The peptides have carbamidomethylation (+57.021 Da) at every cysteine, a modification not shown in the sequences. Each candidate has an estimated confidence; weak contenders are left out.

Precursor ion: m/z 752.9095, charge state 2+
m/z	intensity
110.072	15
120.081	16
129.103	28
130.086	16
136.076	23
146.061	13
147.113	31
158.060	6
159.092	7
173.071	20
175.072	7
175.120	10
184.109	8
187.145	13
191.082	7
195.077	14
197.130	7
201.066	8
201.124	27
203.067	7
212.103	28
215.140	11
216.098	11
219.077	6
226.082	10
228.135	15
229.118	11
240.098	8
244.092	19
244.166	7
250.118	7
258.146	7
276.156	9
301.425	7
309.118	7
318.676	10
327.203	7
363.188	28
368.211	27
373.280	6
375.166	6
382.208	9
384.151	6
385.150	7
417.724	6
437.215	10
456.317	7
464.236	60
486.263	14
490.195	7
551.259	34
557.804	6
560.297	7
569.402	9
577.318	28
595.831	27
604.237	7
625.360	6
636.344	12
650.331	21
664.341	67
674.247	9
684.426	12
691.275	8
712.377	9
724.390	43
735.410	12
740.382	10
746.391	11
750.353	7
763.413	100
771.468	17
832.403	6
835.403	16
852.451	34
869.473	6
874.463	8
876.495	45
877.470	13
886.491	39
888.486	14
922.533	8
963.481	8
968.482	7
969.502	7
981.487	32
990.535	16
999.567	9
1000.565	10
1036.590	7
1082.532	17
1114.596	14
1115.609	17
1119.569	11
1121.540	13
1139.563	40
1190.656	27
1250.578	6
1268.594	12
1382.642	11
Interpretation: VTNPGNSFLSTVIR
Certainty: uncertain
Alternative assignments: nothing close
Observed mass: 1503.804 Da
Annotation:
- y11+, 1190.656
- b2+, 201.124
- y11++, 595.831
- imm. F, 120.081
- y1+, 175.120
- y8+, 922.533
- y9+, 1036.590

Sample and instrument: The biological source of the sample is Danio rerio. Sample details: material: gastrointestinal tract. The proteins were cleaved with trypsin. The instrument in this experiment was Q Exactive HF; ions were fragmented by HCD.